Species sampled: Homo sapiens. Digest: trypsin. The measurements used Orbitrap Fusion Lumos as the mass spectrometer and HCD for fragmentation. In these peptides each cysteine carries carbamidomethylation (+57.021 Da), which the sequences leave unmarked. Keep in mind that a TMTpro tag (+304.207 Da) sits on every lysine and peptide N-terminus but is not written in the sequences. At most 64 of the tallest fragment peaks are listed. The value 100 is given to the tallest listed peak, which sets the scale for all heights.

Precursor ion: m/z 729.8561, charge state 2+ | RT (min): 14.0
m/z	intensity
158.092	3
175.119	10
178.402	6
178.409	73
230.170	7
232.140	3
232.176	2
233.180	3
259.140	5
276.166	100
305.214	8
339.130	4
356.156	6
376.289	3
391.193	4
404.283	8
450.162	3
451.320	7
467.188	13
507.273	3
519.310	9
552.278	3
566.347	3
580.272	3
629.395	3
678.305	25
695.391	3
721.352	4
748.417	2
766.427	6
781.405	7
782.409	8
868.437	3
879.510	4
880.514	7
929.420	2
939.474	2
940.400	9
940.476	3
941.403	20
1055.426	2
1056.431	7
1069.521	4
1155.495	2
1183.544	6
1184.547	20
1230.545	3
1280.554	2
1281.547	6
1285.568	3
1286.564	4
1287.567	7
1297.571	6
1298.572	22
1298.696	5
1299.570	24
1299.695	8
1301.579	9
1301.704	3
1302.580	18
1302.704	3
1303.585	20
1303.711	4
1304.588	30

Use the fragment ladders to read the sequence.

The 2+ precursor at m/z 729.8561 corresponds to a neutral mass of 1457.698 Da.

y ladder from the C-terminus, baseline water + proton = 19.018:
y1 175.119: +156.101 = R
y2 276.166: +101.047 = T
y3 391.193: +115.027 = D
y? 678.305: +287.112 = a gap that may be T + W (this step gives no order)
y? 940.400: +262.095 = a gap that may be D + F, or M + M (this step gives no order)
y? 1055.426: +115.026 = D
The last y ion falls 403.28 short of MH+, which corresponds to V with the terminal +304.21

b series read N-terminus first; origin at a proton (1.007):
b1 404.283: +403.276 = V with the terminal +304.21
b2 519.310: +115.027 = D
b4 781.405: +262.095 = a gap that may be D + F, or M + M (this step gives no order)
b5 868.437: +87.032 = S
b6 939.474: +71.037 = A
b8 1183.544: +244.070 = a gap that may be D + E, or M(+15.99) + P (this step gives no order)
Interval from the last b ion to the full peptide (MH+ less H2O): 257.15 = a gap that may be R + T (this step gives no order)

The complement of y 391.193 lies 129.05 from b 939.474: E

So far the sequence reads VD<262.095>SAEDTR, with masses in place of the unread parts.

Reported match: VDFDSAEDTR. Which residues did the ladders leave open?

262.095 Da is FD, whose residues add up to 262.095.
Total: 1457.696 Da calculated, 1457.698 Da from the precursor.

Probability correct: 99%
Annotated peaks: 276.166 (y2); 678.305 (y6); 175.119 (y1); 519.310 (b2); 940.400 (y8); 305.214 (tag ion); 404.283 (b1); 781.405 (b4); 1183.544 (b8); 259.140 (y2-NH3); 391.193 (y3); 376.289 (a1); 158.092 (y1-NH3); 868.437 (b5); 1055.426 (y9); 939.474 (b6)